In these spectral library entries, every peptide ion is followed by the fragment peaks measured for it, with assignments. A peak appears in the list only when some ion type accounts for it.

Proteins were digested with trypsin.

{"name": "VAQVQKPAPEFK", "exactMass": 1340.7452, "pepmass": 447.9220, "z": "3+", "mz_values": [101.073, 120.081, 143.118, 147.113, 169.097, 171.113, 257.160, 260.644, 276.171, 294.181, 297.193, 299.172, 374.171, 395.190, 427.231, 520.277, 542.261, 591.316, 670.356, 688.366, 816.463, 926.506, 927.494, 944.524, 1043.591, 1153.631, 1171.651, 1242.686], "intensity_values": [23, 11, 51, 17, 2, 23, 6, 1, 4, 38, 3, 19, 6, 8, 3, 55, 4, 11, 7, 100, 29, 8, 15, 17, 26, 38, 11, 37], "ion": ["immonium Q", "immonium F", "a2", "y1", "internal PA", "b2", "internal QK", "y4^2+", "y2-H2O", "y2", "internal KPA", "b3", "internal PEF", "internal PAPE", "internal AQVQ", "y4", "internal PAPEF", "y5", "y6-H2O", "y6", "y7", "y8-H2O", "y8-NH3", "y8", "y9", "y10-H2O", "y10", "y11"]}
Assignment confidence: 99%